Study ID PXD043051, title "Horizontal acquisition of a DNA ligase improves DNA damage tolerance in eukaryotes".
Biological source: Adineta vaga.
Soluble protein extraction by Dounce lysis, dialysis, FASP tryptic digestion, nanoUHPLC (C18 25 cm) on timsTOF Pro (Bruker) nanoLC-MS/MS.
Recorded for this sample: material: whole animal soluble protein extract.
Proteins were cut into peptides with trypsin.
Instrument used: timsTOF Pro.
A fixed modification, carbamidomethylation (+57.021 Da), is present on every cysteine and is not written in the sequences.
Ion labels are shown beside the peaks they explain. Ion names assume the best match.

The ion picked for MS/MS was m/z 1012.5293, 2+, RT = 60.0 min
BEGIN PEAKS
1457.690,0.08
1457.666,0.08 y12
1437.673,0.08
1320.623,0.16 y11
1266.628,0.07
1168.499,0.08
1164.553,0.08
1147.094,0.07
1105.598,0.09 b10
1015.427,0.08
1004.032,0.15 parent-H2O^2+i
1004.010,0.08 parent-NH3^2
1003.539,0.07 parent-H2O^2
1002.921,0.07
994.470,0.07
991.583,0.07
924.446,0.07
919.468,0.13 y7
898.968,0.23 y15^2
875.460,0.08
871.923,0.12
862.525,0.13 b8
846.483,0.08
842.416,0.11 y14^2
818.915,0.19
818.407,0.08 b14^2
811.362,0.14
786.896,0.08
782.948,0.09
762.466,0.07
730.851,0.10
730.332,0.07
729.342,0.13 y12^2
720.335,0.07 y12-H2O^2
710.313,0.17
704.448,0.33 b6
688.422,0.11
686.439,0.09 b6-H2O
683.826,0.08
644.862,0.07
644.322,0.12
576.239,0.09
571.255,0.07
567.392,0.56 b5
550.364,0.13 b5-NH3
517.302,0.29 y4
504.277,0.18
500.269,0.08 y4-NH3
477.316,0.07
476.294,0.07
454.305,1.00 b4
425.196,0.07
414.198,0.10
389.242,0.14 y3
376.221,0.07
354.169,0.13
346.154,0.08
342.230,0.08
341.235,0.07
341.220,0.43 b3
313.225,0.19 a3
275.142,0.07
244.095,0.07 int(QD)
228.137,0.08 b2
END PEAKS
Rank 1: NLILIHGTQDCIEQLEK
Est. probability: 99%
Other contenders: n/a
PTMs: only the fixed ones; Molecular formula: C87H146N24O29S; Theoretical neutral mass: 2023.0408 Da; Explained intensity: 58%; Cleavages seen: 9 of 16; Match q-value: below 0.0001; Neutral mass: 2023.044 Da